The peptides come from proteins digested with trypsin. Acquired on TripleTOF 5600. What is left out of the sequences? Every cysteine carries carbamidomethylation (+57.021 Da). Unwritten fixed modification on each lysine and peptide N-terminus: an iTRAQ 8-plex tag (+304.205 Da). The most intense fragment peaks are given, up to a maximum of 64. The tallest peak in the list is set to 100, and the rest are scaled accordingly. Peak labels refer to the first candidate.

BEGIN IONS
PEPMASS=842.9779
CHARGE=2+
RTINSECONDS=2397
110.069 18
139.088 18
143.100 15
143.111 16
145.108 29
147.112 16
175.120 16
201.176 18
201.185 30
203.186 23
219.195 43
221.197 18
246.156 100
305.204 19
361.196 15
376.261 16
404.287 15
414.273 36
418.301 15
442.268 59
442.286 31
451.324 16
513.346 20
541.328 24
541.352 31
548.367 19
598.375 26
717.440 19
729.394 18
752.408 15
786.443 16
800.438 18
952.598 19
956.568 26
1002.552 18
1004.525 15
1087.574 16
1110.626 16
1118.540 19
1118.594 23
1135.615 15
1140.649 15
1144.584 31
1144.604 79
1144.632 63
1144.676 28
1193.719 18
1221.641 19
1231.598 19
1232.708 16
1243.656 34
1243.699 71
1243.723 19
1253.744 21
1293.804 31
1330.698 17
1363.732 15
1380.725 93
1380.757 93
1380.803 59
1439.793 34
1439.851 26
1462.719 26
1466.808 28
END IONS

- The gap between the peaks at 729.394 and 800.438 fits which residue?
  Peak-to-peak difference 71.044; matches alanine (A), residue mass 71.037.

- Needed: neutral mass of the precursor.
  1683.941 Da, calculated as (m/z − 1.00728) × 2.

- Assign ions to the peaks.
  175.12,y1 +R
246.16,y2 +A
786.44,y8
956.57,y10 +AV
1087.57,y11 +M
1144.60,y12 +G
1243.70,y13 +V
442.27,b1 +H
729.39,b4 +VGM
800.44,b5 +A
1140.65,b9
1253.74,b10 +L
1439.79,b12 +AD
414.27,a1
513.35,a2
110.07,H immonium

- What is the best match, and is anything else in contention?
  * HVGMAVAGLLADAR (near certain, 99%)